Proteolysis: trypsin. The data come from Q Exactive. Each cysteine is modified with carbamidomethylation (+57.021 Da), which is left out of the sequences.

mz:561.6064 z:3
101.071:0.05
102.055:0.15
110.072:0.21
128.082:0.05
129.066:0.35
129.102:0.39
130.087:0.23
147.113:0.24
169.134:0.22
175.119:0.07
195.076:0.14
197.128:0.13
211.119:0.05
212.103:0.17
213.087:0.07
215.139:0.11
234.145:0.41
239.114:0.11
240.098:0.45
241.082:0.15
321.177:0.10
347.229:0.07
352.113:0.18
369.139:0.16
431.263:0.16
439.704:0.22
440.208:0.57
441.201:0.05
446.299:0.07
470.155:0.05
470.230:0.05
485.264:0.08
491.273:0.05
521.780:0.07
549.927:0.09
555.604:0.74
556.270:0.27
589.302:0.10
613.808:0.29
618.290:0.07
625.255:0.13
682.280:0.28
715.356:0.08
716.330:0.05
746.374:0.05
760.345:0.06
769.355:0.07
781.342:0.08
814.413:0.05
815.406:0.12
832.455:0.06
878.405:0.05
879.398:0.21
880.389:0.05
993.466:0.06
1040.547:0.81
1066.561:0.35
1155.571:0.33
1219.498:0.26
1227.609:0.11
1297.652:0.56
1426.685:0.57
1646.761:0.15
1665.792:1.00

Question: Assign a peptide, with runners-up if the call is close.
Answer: QQEAADAHDRDVLSK (99%)

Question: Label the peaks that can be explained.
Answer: 147.113: y1, 234.145: y2, 347.229: y3, 446.299: y4, 832.455: y7, 485.264: y8++, 1040.547: y9, 1155.571: y10, 613.808: y11++, 1297.652: y12, 1426.685: y13, 129.102: y1-H2O, 130.087: y1-NH3, 215.139: y4-NH3++, 769.355: y14-NH3++, 239.114: b2-H2O, 240.098: b2-NH3, 369.139: b3-NH3, 625.255: b6-H2O, 1219.498: b11-H2O, 716.330: b13-H2O++, 760.345: b14-NH3++, 101.071: a1, 555.604: parent-H2O+++, 102.055: immonium E, 110.072: immonium H

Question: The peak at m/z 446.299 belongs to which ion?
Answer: The ion at m/z 446.299 is y4, corresponding to the last 4 residues (VLSK), charge 1+.

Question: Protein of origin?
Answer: AT05261p (CG31652, Q58CJ1), residues 806 to 820.

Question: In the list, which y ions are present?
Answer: y1, y2, y3, y4, y7, y8, y9, y10, y11, y12 and y13.